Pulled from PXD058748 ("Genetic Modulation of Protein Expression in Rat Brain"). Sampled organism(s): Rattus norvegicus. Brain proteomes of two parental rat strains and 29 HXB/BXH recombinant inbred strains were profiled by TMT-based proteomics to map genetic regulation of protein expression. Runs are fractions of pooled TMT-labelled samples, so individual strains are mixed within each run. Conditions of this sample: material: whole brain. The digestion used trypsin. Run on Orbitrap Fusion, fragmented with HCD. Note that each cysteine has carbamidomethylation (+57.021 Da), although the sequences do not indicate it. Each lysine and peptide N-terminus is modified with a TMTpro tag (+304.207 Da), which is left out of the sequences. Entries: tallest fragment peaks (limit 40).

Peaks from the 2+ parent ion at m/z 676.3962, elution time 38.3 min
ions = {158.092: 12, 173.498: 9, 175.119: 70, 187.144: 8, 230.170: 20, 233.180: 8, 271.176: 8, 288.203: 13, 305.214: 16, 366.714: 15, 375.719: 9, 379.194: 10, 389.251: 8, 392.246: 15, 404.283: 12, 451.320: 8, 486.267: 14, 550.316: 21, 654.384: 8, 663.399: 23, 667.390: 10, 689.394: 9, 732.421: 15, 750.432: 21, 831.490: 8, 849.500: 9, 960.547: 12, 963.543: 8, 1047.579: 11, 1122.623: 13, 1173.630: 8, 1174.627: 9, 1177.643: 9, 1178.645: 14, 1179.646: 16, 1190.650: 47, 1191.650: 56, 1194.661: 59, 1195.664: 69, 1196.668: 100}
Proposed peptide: SGTISVNTLR
ID confidence: 0.99
Calculated mass: 1350.7792 Da | Mass error: -1.0 ppm | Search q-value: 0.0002 | Neutral mass: 1350.778 Da
Fragment matches: 158.092 [y1-NH3], 175.119 [y1], 271.176 [y2-NH3], 288.203 [y2], 305.214 [cleaved tag], 389.251 [y3], 392.246 [b1], 486.267 [y4-NH3], 550.316 [b3], 663.399 [b4], 667.390 [p-H2O++], 689.394 [y6], 732.421 [b5-H2O], 750.432 [b5], 831.490 [b6-H2O], 849.500 [b6], 960.547 [y9], 963.543 [b7]